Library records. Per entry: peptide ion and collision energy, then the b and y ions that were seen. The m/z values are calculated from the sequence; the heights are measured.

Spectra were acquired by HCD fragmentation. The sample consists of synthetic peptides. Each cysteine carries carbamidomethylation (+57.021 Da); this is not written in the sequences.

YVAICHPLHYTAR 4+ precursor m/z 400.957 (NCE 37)
mass=175.119, intensity=27, annotation=y1; mass=246.156, intensity=7, annotation=y2; mass=263.139, intensity=5, annotation=b2; mass=324.167, intensity=26, annotation=y5^2; mass=332.179, intensity=1, annotation=y8^3; mass=334.176, intensity=2, annotation=b3;
mass=347.204, intensity=19, annotation=y3; mass=380.709, intensity=3, annotation=y6^2; mass=429.235, intensity=14, annotation=y7^2; mass=497.764, intensity=8, annotation=y8^2; mass=510.267, intensity=38, annotation=y4; mass=577.780, intensity=5, annotation=y9^2;
mass=647.326, intensity=34, annotation=y5; mass=760.410, intensity=16, annotation=y6; mass=857.463, intensity=100, annotation=y7; mass=994.522, intensity=5, annotation=y8; mass=1154.552, intensity=1, annotation=y9

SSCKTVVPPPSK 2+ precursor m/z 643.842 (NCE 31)
mass=147.113, intensity=10, annotation=y1; mass=175.071, intensity=1, annotation=b2; mass=234.145, intensity=2, annotation=y2; mass=331.198, intensity=17, annotation=y3; mass=335.102, intensity=5, annotation=b3; mass=381.694, intensity=2, annotation=b7^2;
mass=428.250, intensity=26, annotation=y4; mass=430.221, intensity=6, annotation=b8^2; mass=463.197, intensity=5, annotation=b4; mass=476.795, intensity=2, annotation=y9^2; mass=478.747, intensity=3, annotation=b9^2; mass=525.303, intensity=100, annotation=y5;
mass=556.810, intensity=11, annotation=y10^2; mass=564.245, intensity=9, annotation=b5; mass=600.326, intensity=5, annotation=y11^2; mass=624.372, intensity=10, annotation=y6; mass=663.313, intensity=9, annotation=b6; mass=723.440, intensity=6, annotation=y7;
mass=762.381, intensity=33, annotation=b7; mass=824.488, intensity=18, annotation=y8; mass=859.434, intensity=6, annotation=b8; mass=952.583, intensity=6, annotation=y9; mass=956.487, intensity=4, annotation=b9; mass=1112.613, intensity=3, annotation=y10

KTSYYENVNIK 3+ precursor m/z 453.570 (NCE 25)
mass=147.113, intensity=33, annotation=y1; mass=230.150, intensity=9, annotation=b2; mass=237.158, intensity=4, annotation=y4^2; mass=260.197, intensity=15, annotation=y2; mass=294.179, intensity=5, annotation=y5^2; mass=317.182, intensity=7, annotation=b3;
mass=374.240, intensity=38, annotation=y3; mass=386.679, intensity=3, annotation=b6^2; mass=473.308, intensity=27, annotation=y4; mass=480.245, intensity=100, annotation=b4; mass=565.280, intensity=5, annotation=y9^2; mass=587.351, intensity=83, annotation=y5;
mass=643.309, intensity=68, annotation=b5; mass=716.394, intensity=46, annotation=y6; mass=772.351, intensity=16, annotation=b6; mass=886.394, intensity=10, annotation=b7

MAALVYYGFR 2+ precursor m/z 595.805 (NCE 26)
mass=175.119, intensity=3, annotation=y1; mass=203.085, intensity=37, annotation=b2; mass=274.122, intensity=67, annotation=b3; mass=322.187, intensity=2, annotation=y2; mass=353.171, intensity=1, annotation=y5^2; mass=379.209, intensity=12, annotation=y3;
mass=387.206, intensity=28, annotation=b4; mass=402.706, intensity=2, annotation=y6^2; mass=459.248, intensity=1, annotation=y7^2; mass=486.274, intensity=12, annotation=b5; mass=494.766, intensity=1, annotation=y8^2; mass=542.272, intensity=22, annotation=y4;
mass=649.338, intensity=3, annotation=b6; mass=705.336, intensity=100, annotation=y5; mass=804.404, intensity=88, annotation=y6; mass=812.401, intensity=1, annotation=b7; mass=917.488, intensity=37, annotation=y7; mass=988.525, intensity=48, annotation=y8;
mass=1059.562, intensity=18, annotation=y9

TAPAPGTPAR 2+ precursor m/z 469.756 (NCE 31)
mass=173.092, intensity=14, annotation=b2; mass=175.119, intensity=5, annotation=y1; mass=270.145, intensity=5, annotation=b3; mass=299.669, intensity=100, annotation=y6^2; mass=335.188, intensity=6, annotation=y7^2; mass=341.182, intensity=3, annotation=b4;
mass=343.209, intensity=4, annotation=y3; mass=383.714, intensity=44, annotation=y8^2; mass=419.233, intensity=3, annotation=y9^2; mass=438.235, intensity=1, annotation=b5; mass=444.257, intensity=2, annotation=y4; mass=495.256, intensity=1, annotation=b6;
mass=501.278, intensity=6, annotation=y5; mass=598.331, intensity=95, annotation=y6; mass=669.368, intensity=11, annotation=y7; mass=766.421, intensity=27, annotation=y8

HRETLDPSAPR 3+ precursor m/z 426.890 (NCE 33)
mass=136.589, intensity=1, annotation=y2^2; mass=147.587, intensity=1, annotation=b2^2; mass=172.108, intensity=1, annotation=y3^2; mass=175.119, intensity=9, annotation=y1; mass=212.109, intensity=5, annotation=b3^2; mass=262.632, intensity=24, annotation=b4^2;
mass=264.150, intensity=35, annotation=y5^2; mass=272.172, intensity=12, annotation=y2; mass=294.167, intensity=5, annotation=b2; mass=319.174, intensity=9, annotation=b5^2; mass=321.664, intensity=1, annotation=y6^2; mass=343.209, intensity=14, annotation=y3;
mass=376.688, intensity=82, annotation=b6^2; mass=423.210, intensity=3, annotation=b3; mass=425.214, intensity=1, annotation=b7^2; mass=430.241, intensity=51, annotation=y4; mass=468.730, intensity=1, annotation=b8^2; mass=493.251, intensity=1, annotation=y9^2;
mass=524.258, intensity=17, annotation=b4; mass=527.294, intensity=100, annotation=y5; mass=571.302, intensity=2, annotation=y10^2; mass=637.342, intensity=8, annotation=b5; mass=642.321, intensity=5, annotation=y6; mass=752.369, intensity=27, annotation=b6

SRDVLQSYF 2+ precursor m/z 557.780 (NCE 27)
mass=166.086, intensity=65, annotation=y1; mass=286.164, intensity=2, annotation=b5^2; mass=329.150, intensity=31, annotation=y2; mass=350.193, intensity=8, annotation=b6^2; mass=393.709, intensity=20, annotation=b7^2; mass=416.182, intensity=5, annotation=y3;
mass=458.236, intensity=10, annotation=b4; mass=475.241, intensity=5, annotation=b8^2; mass=544.240, intensity=3, annotation=y4; mass=571.320, intensity=35, annotation=b5; mass=657.324, intensity=1, annotation=y5; mass=699.378, intensity=67, annotation=b6;
mass=756.393, intensity=2, annotation=y6; mass=786.410, intensity=100, annotation=b7; mass=949.474, intensity=78, annotation=b8